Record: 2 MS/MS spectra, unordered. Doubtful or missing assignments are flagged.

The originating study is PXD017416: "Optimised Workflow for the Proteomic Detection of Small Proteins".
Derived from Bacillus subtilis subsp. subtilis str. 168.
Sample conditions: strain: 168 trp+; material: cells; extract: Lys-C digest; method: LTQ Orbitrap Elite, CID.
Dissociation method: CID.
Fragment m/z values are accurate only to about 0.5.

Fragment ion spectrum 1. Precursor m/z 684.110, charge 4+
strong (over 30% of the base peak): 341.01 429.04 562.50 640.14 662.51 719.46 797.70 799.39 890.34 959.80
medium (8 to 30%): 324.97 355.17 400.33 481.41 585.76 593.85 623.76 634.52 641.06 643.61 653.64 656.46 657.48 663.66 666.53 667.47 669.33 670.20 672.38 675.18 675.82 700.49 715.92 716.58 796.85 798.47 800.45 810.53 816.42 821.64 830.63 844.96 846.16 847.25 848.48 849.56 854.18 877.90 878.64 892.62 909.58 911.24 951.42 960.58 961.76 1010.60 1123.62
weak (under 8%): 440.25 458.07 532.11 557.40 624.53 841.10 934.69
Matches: {"[Carbamidomethyl]-QC[Carbamidomethyl]RTNVPNIYAIGDIIEGPPLAHK": "45%"}
Annotated peaks: 355.17 [y3+], 662.51 [y6+], 719.46 [y7+], 848.48 [y8+], 481.41 [y9++], 715.92 [y14++], 797.70 [y15++], 532.11 [y15+++], 854.18 [y16++], 911.24 [y17++], 959.80 [y18++], 640.14 [y18+++], 816.42 [b6+], 830.63 [b14++], 799.39 [b6-NH3+], 934.69 [b16-H2O++], 663.66 [y6+ isotope], 800.45 [b6-NH3+ isotope], 849.56 [y8+ isotope]

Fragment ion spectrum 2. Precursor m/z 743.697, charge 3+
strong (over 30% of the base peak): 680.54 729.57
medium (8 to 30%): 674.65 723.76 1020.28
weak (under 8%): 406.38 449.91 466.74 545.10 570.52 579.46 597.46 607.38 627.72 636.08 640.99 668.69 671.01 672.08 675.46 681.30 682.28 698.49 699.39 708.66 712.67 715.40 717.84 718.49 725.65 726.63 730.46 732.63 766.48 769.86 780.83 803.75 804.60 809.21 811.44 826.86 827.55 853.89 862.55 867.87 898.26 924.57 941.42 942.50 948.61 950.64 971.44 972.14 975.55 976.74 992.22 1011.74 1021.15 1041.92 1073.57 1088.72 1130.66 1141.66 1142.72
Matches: {"[Carbamyl]-FPFAANGRALSLNETDGFMK": "85%"}
Annotated peaks: 698.49 [y6+], 827.55 [y7+], 941.42 [y8+], 1141.66 [y10+], 862.55 [y16++], 898.26 [y17++], 1020.28 [y19++], 680.54 [y19+++], 975.55 [b9+], 732.63 [y13-H2O++], 674.65 [y19-H2O+++ or b6-NH3+], 942.50 [y8+ isotope], 1142.72 [y10+ isotope]